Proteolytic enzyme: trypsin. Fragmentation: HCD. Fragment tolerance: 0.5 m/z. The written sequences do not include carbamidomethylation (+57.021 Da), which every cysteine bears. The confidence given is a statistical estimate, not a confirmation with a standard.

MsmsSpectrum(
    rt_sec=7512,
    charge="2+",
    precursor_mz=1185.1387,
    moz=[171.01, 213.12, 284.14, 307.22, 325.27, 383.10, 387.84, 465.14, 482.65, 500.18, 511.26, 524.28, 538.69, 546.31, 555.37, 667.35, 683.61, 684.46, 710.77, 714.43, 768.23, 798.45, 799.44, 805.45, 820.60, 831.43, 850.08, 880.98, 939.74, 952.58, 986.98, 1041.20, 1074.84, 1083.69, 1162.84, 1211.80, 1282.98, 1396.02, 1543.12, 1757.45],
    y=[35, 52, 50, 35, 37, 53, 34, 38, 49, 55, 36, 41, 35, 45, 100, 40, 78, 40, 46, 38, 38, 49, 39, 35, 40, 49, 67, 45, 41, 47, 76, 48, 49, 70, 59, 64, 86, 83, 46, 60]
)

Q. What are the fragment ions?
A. 500.18 b5; 555.37 y5; 683.61 y6; 684.46 y6 isotope; 714.43 b7; 798.45 y7; 1083.69 y10; 1211.80 y11; 1282.98 y12; 1396.02 y13; 1543.12 y14

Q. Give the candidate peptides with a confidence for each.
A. TDPADLTLFLAQSVVDQPALVR
Est. probability: 99%

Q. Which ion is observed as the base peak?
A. The identity of the m/z 555.37 peak is y5: the last 5 residues (PALVR), charge 1+.

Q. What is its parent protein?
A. Uncharacterized protein (DR_2009, Q9RSW2), residues 6 to 27.

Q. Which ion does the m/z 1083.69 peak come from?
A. You are looking at y10 at m/z 1083.69, which corresponds to the last 10 residues (SVVDQPALVR), charge 1+.